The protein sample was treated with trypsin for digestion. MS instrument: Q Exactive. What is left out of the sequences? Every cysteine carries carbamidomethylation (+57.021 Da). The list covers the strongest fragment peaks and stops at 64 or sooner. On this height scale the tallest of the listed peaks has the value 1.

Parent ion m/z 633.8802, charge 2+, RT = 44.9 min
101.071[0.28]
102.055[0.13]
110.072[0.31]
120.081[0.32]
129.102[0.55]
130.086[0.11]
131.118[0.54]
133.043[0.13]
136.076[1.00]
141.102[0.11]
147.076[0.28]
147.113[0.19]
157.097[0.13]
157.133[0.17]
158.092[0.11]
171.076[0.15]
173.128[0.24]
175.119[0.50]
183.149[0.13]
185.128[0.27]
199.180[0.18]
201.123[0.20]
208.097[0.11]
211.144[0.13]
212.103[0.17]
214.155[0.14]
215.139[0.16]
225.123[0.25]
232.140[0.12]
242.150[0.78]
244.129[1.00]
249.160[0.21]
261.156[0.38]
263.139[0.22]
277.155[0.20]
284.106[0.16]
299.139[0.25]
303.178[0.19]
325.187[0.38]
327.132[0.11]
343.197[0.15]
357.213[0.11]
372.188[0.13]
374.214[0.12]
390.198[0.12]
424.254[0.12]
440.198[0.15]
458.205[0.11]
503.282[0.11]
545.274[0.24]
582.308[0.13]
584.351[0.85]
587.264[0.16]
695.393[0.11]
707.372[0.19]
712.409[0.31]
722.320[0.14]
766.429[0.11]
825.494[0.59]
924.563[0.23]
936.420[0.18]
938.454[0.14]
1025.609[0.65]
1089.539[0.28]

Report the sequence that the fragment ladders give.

Given a precursor m/z of 633.8802 and a charge of 2+, the neutral mass equals 1265.746 Da.

For the y series, read from the C-terminus and start from water plus a proton (19.018):
y1 175.119: +156.101 = R
y2 232.140: +57.021 = G
y3 303.178: +71.038 = A
y4 374.214: +71.036 = A
y6 584.351: +210.137 = a gap that could be L/I + P
y7 712.409: +128.058 = Q
y8 825.494: +113.085 = L/I
y9 924.563: +99.069 = V
y10 1025.609: +101.046 = T
What remains between the final y ion and the whole peptide (MH+)? 241.14 = a gap that could be L/I + Q

b ions read from the N-terminal end; the starting point is a proton (1.007):
b2 242.150: +241.143 = a gap that could be L/I + Q
b3 343.197: +101.047 = T

Together the steps give <241.143>TVLQ<210.137>AAGR, with each open stretch written as its mass. Any L could be I.

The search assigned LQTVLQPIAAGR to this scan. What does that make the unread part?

241.143 Da is LQ, whose residues add up to 241.143.
210.137 Da is PI, whose residues add up to 210.137.
Whole peptide: calculated 1265.746 Da, measured 1265.746.

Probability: 0.99
Ions assigned:
101.071: Imm-Q
158.092: y1-NH3
175.119: y1
214.155: a2
225.123: b2-NH3
232.140: y2
242.150: b2
303.178: y3
325.187: b3-H2O
343.197: b3
374.214: y4
424.254: b4-H2O
584.351: y6
712.409: y7
825.494: y8
924.563: y9
1025.609: y10